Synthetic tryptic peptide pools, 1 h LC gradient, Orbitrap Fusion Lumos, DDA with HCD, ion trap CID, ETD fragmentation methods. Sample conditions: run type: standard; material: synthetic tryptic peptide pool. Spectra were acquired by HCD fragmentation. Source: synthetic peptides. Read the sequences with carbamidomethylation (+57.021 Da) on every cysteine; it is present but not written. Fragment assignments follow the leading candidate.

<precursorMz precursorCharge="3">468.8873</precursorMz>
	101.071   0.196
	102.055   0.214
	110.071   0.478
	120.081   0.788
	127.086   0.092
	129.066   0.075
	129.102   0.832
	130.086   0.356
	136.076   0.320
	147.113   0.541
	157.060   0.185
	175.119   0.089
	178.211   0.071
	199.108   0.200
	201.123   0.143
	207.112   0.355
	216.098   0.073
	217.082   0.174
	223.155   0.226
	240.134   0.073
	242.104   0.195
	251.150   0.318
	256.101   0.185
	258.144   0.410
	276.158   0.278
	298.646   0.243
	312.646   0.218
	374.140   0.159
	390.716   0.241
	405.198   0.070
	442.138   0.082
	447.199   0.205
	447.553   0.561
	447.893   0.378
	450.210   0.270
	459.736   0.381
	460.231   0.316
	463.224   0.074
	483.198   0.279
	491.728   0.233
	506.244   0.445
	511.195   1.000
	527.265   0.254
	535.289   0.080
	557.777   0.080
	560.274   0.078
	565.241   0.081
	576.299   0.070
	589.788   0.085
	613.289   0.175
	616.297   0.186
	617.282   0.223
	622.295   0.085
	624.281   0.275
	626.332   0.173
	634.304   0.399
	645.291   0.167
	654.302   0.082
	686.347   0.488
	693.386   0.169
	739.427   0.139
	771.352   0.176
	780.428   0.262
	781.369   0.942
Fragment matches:
147.113: y1 +K
276.158: y2 +E
405.198: y3 +E
506.244: y4 +T
634.304: y5 +Q
781.369: y6 +F
589.788: y9^2 +M[Oxidation]HI
654.302: y10^2 +E
374.140: b3 +PEM[Oxidation]
511.195: b4 +H
256.101: b4^2
624.281: b5 +I
312.646: b5^2
771.352: b6 +F
450.210: b7^2 +Q
565.241: b9^2 +TE
129.102: y1-18
130.086: y1-17
258.144: y2-18
616.297: y5-18
617.282: y5-17
557.777: y9-64^2
622.295: y10-64^2
645.291: y10-18^2
447.199: b4-64
560.274: b5-64
491.728: b8-18^2
199.108: a2
483.198: a4
447.553: precursor-64^3
463.224: precursor-17^3
223.155: internal HI-28
251.150: internal HI
101.071: immonium Q
102.055: immonium E
110.071: immonium H
120.081: immonium F
447.893: precursor-64^3 13C
First choice: PEM[Oxidation]HIFQTEEK
Posterior probability: 99%
Runners-up: none
Bonds covered: 10 of 10 | Cleavage: one end was not made by the enzyme | Order not shown by the fragments: none